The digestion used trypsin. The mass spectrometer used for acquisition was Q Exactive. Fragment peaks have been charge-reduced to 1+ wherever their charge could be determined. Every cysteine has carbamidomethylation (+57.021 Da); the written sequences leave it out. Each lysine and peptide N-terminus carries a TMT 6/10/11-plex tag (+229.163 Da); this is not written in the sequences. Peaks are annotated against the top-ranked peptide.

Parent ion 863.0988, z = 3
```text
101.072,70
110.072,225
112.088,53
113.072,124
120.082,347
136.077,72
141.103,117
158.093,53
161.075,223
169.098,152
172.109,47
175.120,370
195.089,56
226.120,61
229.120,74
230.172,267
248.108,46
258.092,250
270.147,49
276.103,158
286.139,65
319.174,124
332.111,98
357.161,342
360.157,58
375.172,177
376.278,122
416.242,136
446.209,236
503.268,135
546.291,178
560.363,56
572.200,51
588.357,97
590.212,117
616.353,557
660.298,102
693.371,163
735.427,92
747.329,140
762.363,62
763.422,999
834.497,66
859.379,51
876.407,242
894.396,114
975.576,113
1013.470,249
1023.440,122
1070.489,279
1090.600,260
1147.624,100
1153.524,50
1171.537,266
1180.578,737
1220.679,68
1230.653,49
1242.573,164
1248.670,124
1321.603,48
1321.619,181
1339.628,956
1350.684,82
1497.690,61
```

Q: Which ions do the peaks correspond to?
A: y1 +R (175.120) | y4 +EIE (546.291) | y6 +TD (762.363) | y7 +N (876.407) | y8 +H (1013.470) | y9 +G (1070.489) | y10 +T (1171.537) | y11 +A (1242.573) | y12 +P (1339.628) | y14 +GT (1497.690) | b3 +GES (503.268) | b4 +L (616.353) | b5 +F (763.422) | b7 +VL (975.576) | b8 +D (1090.600) | b9 +G (1147.624) | b10 +T (1248.670) | y1-NH3 (158.093) | y7-NH3 (859.379) | y10-H2O (1153.524) | y12-H2O (1321.619) | b10-H2O (1230.653) | a4 (588.357) | a5 (735.427) | a10 (1220.679) | PA-CO internal (141.103) | PA internal (169.098) | GH internal (195.089) | LD internal (229.120) | TPA internal (270.147) | LDG internal (286.139) | immonium H (110.072) | immonium R-NH3 (112.088) | immonium F (120.082) | intact tag (230.172)

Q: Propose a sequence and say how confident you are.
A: GESLFVLDGTPATGHNTDEIER, 99%

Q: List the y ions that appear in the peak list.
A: y1, y4, y6, y7, y8, y9, y10, y11, y12 and y14.

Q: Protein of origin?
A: Insulinase family protein (H16_A0364, Q0KEQ6), residues 384 to 405.

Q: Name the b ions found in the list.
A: b3, b4, b5, b7, b8, b9 and b10.

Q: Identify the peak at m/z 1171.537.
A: The peak at m/z 1171.537 belongs to y10, i.e. the last 10 residues (TGHNTDEIER), charge 1+.